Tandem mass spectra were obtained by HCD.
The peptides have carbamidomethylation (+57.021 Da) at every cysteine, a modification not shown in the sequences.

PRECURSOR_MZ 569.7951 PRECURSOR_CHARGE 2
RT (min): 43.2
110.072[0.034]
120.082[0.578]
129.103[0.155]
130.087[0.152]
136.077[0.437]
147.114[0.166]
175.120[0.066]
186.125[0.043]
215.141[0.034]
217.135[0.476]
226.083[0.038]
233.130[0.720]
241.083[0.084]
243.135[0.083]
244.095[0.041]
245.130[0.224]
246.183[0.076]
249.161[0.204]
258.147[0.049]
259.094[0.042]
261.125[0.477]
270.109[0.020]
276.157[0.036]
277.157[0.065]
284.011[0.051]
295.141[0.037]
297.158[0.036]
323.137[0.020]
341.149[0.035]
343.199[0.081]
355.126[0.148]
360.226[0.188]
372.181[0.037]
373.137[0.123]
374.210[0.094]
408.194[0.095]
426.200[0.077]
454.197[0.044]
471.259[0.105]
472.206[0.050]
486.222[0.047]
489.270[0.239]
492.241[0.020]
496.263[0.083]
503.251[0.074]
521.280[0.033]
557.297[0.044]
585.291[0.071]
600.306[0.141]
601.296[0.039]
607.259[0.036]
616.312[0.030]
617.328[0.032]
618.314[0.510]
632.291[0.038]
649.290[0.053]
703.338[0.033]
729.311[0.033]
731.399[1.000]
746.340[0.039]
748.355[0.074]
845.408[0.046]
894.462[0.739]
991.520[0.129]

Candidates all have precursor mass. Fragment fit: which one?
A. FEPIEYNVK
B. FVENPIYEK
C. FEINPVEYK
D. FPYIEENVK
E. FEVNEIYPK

Candidate D. How many b and y ions match? 5 for A, 4 for B, 4 for C, 12 for D and 3 for E.

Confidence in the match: confident, 99%
Ion assignments: 731.399 is y6, 894.462 is y7, 233.130 is PY-28 internal, 120.082 is imm(F), 618.314 is y5, 261.125 is PY internal, 217.135 is a2, 136.077 is imm(Y), 489.270 is y4, 245.130 is b2, 249.161 is YI-28 internal, 360.226 is y3, 147.114 is y1, 129.103 is y1-18, 130.087 is y1-17, 355.126 is EEN-18 internal, 600.306 is y5-18, 991.520 is y8, 373.137 is EEN internal, 471.259 is y4-18, 408.194 is b3, 374.210 is PYI internal, 241.083 is EE-18 internal, 243.135 is IE internal, 496.263 is y8(2+), 343.199 is y3-17, 246.183 is y2, 503.251 is PYIE internal, 277.157 is YI internal, 472.206 is EENV internal, 486.222 is IEEN internal, 259.094 is EE internal, 244.095 is EN internal, 746.340 is PYIEEN internal, 226.083 is EN-18 internal, 372.181 is IEE internal, 215.141 is IE-28 internal, 521.280 is b4